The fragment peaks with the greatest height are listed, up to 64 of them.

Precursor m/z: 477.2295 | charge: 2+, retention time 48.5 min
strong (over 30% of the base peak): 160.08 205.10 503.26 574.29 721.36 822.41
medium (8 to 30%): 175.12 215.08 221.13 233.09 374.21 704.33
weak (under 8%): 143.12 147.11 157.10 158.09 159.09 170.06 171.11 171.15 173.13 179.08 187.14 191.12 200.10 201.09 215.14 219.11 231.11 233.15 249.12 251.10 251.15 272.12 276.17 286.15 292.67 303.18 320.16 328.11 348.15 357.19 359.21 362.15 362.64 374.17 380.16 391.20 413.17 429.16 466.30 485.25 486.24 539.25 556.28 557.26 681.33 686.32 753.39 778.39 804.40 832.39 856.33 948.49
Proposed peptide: MTFAEAQR
Assignment confidence: 99%
Other possibilities: none
PTMs: none
Intensity explained: 77%
Protein match: Hyaluronan and proteoglycan link protein 4 (Hapln4, A0ABK0LGA2)
Residues: 286-293
Protein's organism: Rattus norvegicus
Precursor neutral mass: 952.444 Da
Peak annotations: {"158.09": "y1-NH3+", "175.12": "y1+", "191.12": "internal FA-CO", "200.10": "internal AQ", "201.09": "internal AE", "205.10": "a2+", "215.08": "b2-H2O+", "219.11": "internal FA", "221.13": "internal TF-CO", "231.11": "internal TF-H2O", "233.09": "b2+", "249.12": "internal TF", "272.12": "internal AEA", "286.15": "y2-NH3+", "303.18": "y2+", "320.16": "internal TFA", "348.15": "internal FAE", "357.19": "y3-NH3+", "362.15": "b3-H2O+", "374.21": "y3+", "380.16": "b3+", "485.25": "y4-H2O+", "503.26": "y4+", "556.28": "y5-H2O+", "557.26": "y5-NH3+", "574.29": "y5+", "704.33": "y6-NH3+", "721.36": "y6+", "804.40": "y7-H2O+", "822.41": "y7+"}

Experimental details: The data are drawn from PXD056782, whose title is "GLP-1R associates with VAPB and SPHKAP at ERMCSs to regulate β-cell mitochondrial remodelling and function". The material is from Rattus norvegicus. The sample: material: beta cell line (insulinoma cells); extract: anti-FLAG co-immunoprecipitate, on-bead tryptic digest. The enzyme used for digestion was trypsin. Spectra were acquired by HCD fragmentation; the instrument was Q Exactive.